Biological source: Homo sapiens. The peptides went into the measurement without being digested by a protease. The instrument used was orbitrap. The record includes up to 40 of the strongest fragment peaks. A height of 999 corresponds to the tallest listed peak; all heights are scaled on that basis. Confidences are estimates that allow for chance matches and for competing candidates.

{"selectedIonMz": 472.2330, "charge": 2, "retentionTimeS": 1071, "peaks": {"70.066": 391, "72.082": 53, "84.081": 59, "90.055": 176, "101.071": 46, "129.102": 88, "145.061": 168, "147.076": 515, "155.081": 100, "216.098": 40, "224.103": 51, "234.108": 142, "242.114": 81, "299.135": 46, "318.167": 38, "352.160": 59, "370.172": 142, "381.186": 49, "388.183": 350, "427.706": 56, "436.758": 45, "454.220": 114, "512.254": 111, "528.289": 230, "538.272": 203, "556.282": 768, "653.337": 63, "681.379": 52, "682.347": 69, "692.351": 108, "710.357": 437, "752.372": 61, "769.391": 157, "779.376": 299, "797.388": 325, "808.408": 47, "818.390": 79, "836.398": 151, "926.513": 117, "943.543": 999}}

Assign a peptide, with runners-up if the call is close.
SPRGGTPGSGA - very high

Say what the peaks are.
y1 at 90.055, y2 at 147.076, y3 at 234.108, y5 at 388.183, b6 at 556.282, b7 at 653.337, b8 at 710.357, b9 at 797.388, b10++ at 427.706, y3-H2O at 216.098, y5-H2O at 370.172, b4-NH3 at 381.186, b6-H2O at 538.272, b7-H2O++ at 318.167, b8-H2O at 692.351, b9-H2O at 779.376, b10-H2O at 836.398, a6 at 528.289, a9 at 769.391, int. GS at 145.061, int. PG at 155.081, int. PGS-H2O at 224.103, int. PGS at 242.114, int. PGSG at 299.135, P immonium at 70.066

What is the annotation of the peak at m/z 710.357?
m/z 710.357 corresponds to b8, i.e. the first 8 residues (SPRGGTPG), charge 1+.

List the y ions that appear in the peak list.
y1, y2, y3 and y5.